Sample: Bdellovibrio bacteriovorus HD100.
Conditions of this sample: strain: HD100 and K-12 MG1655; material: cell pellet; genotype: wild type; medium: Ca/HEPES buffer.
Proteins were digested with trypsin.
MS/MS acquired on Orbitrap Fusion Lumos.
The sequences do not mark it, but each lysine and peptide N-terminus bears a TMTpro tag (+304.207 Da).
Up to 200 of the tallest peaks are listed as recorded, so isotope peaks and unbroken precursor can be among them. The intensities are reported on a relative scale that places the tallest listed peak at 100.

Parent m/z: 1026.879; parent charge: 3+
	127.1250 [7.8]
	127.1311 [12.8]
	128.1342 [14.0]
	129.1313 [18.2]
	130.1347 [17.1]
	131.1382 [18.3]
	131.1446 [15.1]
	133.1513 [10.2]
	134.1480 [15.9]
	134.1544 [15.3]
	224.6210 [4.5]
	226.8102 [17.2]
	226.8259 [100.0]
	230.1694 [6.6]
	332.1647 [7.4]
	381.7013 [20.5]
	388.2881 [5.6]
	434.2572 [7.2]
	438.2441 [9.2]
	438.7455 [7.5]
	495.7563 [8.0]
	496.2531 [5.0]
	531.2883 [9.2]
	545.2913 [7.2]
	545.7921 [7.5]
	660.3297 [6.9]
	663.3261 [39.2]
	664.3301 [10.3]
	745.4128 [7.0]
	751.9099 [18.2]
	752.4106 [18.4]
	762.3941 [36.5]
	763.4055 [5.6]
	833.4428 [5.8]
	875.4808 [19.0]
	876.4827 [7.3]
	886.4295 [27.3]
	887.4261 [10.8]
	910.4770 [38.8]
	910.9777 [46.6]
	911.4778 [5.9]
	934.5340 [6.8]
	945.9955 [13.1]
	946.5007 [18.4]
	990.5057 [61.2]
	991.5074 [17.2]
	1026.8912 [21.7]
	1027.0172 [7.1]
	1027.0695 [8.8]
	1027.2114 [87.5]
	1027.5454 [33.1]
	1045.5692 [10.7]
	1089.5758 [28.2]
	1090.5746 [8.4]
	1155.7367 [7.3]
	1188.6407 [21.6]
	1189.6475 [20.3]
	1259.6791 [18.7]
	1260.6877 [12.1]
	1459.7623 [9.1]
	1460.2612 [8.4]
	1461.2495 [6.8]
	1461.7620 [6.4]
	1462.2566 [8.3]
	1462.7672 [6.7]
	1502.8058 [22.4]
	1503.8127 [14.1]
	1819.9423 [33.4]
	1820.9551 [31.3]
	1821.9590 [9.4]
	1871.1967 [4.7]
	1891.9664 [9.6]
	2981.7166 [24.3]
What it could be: {"ENDVIDVVAPGYPSKPEEVEGAR": 0.99}
Mods: only the fixed ones
Monoisotopic mass: 3077.6166 Da
Share of listed intensity explained: 62%
Cleavages seen: 13 of 22
Species: Bdellovibrio bacteriovorus
Precursor neutral mass: 3077.615 Da
Order not fixed by the main ion series: N2-D3, P10-G11, P13-K15, P16-E17, V19-R23
Identified fragments: reporter 127.13, reporter 127.13, reporter 128.13, reporter 129.13, reporter 130.13, reporter 131.14, reporter 131.14, reporter 133.15, reporter 134.15, reporter 134.15, b1 434.26, y5 531.29, y6 660.33, b3 663.33, b3 13C 664.33, y11^2 751.91, y11^2 13C 752.41, b4 762.39, y12^2 833.44, b5 875.48, b5 13C 876.48, y8 886.43, y8 13C 887.43, y14^2 910.48, y14^2 13C 910.98, y14^2 13C2 911.48, PGYPSK internal 934.53, y15^2 946.00, y15^2 13C 946.50, b6 990.51, b6 13C 991.51, b7 1089.58, b7 13C 1090.57, b8 1188.64, b8 13C 1189.65, b9 1259.68, b9 13C 1260.69, y11 1502.81, y11 13C 1503.81, y14 1819.94, y14 13C 1820.96, y14 13C2 1821.96